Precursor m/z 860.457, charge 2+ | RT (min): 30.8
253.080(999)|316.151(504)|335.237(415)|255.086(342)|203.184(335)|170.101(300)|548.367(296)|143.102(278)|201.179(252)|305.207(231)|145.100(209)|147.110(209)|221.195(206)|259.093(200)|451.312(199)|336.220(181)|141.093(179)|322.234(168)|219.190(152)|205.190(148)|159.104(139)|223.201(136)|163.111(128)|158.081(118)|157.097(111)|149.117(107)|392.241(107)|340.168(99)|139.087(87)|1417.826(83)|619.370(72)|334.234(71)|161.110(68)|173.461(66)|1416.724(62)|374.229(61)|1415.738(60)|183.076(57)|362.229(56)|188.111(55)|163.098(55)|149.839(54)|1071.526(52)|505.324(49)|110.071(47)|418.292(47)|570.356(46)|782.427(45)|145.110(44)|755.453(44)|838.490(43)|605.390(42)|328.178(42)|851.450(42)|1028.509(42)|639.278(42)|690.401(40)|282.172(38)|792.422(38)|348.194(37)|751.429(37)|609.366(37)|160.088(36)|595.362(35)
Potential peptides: {"[+304.2054]-SINYC[+57.0215]ETPK[+304.2054]": 0.90}
Mods: an iTRAQ 8-plex tag on the N-terminus, carbamidomethylation on C5 and an iTRAQ 8-plex tag on K9 | Elemental formula: C61[13C]14H122N18[15N]2O23S | Backbone bonds with an ion: 6 of 8 | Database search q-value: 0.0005 | Neutral mass: 1718.899 Da | Order taken from the database: C5-T7
Labelled peaks:
253.080(999) [?]|316.151(504) [?]|335.237(415) [?]|255.086(342) [?]|203.184(335) [?]|170.101(300) [?]|548.367(296) [y2]|143.102(278) [?]|201.179(252) [?]|305.207(231) [?]|145.100(209) [?]|147.110(209) [?]|221.195(206) [?]|259.093(200) [?]|451.312(199) [y1]|336.220(181) [?]|141.093(179) [?]|322.234(168) [?]|219.190(152) [?]|205.190(148) [?]|159.104(139) [?]|223.201(136) [?]|163.111(128) [?]|158.081(118) [?]|157.097(111) [?]|149.117(107) [?]|392.241(107) [b1]|340.168(99) [?]|139.087(87) [?]|1417.826(83) [?]|619.370(72) [b3]|334.234(71) [?]|161.110(68) [?]|173.461(66) [?]|1416.724(62) [?]|374.229(61) [?]|1415.738(60) [?]|183.076(57) [?]|362.229(56) [?]|188.111(55) [?]|163.098(55) [?]|149.839(54) [?]|1071.526(52) [?]|505.324(49) [b2]|110.071(47) [?]|418.292(47) [?]|570.356(46) [?]|782.427(45) [b4]|145.110(44) [?]|755.453(44) [?]|838.490(43) [?]|605.390(42) [?]|328.178(42) [?]|851.450(42) [parent-18^2+]|1028.509(42) [?]|639.278(42) [?]|690.401(40) [?]|282.172(38) [?]|792.422(38) [?]|348.194(37) [?]|751.429(37) [?]|609.366(37) [?]|160.088(36) [?]|595.362(35) [?]

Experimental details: The biological source of the sample is Sus scrofa domesticus. Sample details: run type: fraction series; strain: Duroc x Landrace x Large White crossbred; material: longissimus dorsi skeletal muscle; multiplexed diets: control (1.31% lysine), lysine deficiency (0.83% lysine), lysine rescue, pooled reference; fraction: 10. The enzyme used for digestion was trypsin. The instrument in this experiment was Orbitrap Fusion; ions were fragmented by HCD.